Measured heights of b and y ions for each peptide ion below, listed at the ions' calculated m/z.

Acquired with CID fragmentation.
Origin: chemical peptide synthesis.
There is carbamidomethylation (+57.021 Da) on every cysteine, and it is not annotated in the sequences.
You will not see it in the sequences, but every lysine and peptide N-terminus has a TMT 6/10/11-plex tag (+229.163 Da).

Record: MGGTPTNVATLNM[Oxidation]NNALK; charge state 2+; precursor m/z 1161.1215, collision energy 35
376.276 67 y1
489.360 33 y2
576.301 67 b4
674.440 33 y4
774.402 17 b6
788.483 17 y5
888.445 83 b7
935.518 17 y6
987.513 83 b8
1049.561 50 y7
1058.550 100 b9
1263.693 33 y9
1272.682 33 b11
1334.730 50 y10
1386.725 17 b12
1433.798 17 y11
1745.942 50 y14
1945.967 17 b17

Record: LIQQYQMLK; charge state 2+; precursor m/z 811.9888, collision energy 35
343.254 82 b1
376.276 79 y1
456.338 73 b2
489.360 49 y2
584.397 65 b3
620.400 63 y3
640.865 3 y8++
712.456 76 b4
748.459 65 y4
875.519 46 b5
911.522 97 y5
1003.577 63 b6
1039.581 65 y6
1134.618 57 b7
1167.639 100 y7
1247.702 59 b8
1280.723 87 y8

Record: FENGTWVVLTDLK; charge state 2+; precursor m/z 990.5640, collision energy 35
376.276 20 y1
377.239 10 b1
489.360 100 y2
506.281 18 b2
601.871 1 y8++
604.387 16 y3
620.324 14 b3
677.346 10 b4
705.434 28 y4
778.393 27 b5
802.448 2 y12++
818.518 44 y5
917.587 47 y6
964.473 26 b6
1016.655 27 y7
1063.541 58 b7
1162.609 51 b8
1202.735 25 y8
1275.693 27 b9
1303.782 7 y9
1360.804 15 y10
1376.741 8 b10
1474.847 27 y11
1491.768 69 b11
1603.889 9 y12
1604.852 16 b12

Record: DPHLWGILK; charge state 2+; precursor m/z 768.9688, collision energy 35
330.236 2 y4++
345.197 65 b1
376.276 44 y1
442.250 2 b2
468.250 2 b6++
489.360 34 y2
548.347 5 y7++
579.309 18 b3
581.335 3 b8++
596.874 51 y8++
602.444 16 y3
659.465 58 y4
692.393 44 b4
845.545 67 y5
878.472 19 b5
935.494 14 b6
958.629 24 y6
1048.578 13 b7
1095.688 5 y7
1161.662 25 b8
1192.740 100 y8

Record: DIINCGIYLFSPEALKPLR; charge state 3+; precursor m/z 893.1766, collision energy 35
345.197 27 b1
371.760 3 y4++
385.256 13 y3
428.303 3 y5++
458.281 21 b2
463.821 21 y6++
528.342 2 y7++
571.365 34 b3
576.869 50 y8++
620.385 33 y9++
685.408 22 b4
693.919 14 y10++
742.514 16 y4
750.461 28 y11++
831.993 30 y12++
845.439 16 b5
855.598 38 y5
902.460 48 b6
917.045 3 y14++
926.635 25 y6
997.061 10 y15++
1015.544 91 b7
1054.082 35 y16++
1055.677 18 y7
1110.624 29 y17++
1147.137 43 b16++
1152.730 100 y8
1167.166 21 y18++
1178.608 51 b8
1195.663 2 b17++
1239.762 61 y9
1252.205 41 b18++
1291.692 22 b9
1386.831 44 y10
1438.760 10 b10
1499.915 23 y11
1525.792 6 b11
1662.978 8 y12
1751.888 6 b13
1833.084 2 y14

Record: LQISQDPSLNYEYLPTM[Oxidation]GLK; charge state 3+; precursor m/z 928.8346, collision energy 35
343.254 7 b1
376.276 15 y1
446.262 16 y6++
471.313 3 b2
489.360 3 y2
502.804 4 y7++
546.381 8 y3
584.397 14 b3
648.857 7 y9++
671.429 2 b4
693.417 3 y4
730.389 5 y10++
787.410 4 y11++
794.464 4 y5
799.488 11 b5
887.468 9 y13++
891.517 100 y6
914.514 16 b6
935.995 1 y14++
993.508 2 y15++
1004.601 15 y7
1011.567 2 b7
1057.537 1 y16++
1098.599 5 b8
1101.053 3 y17++
1157.596 3 y18++
1167.665 8 y8
1211.683 13 b9
1221.625 3 y19++
1296.707 4 y9
1325.726 6 b10
1488.790 2 b11
1617.832 3 b12
1780.896 2 b13
1893.980 6 b14

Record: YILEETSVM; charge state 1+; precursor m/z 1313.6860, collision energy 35
393.234 8 b1
506.318 27 b2
619.402 31 b3
748.444 62 b4
877.487 96 b5
978.535 96 b6
1065.567 100 b7
1164.635 77 b8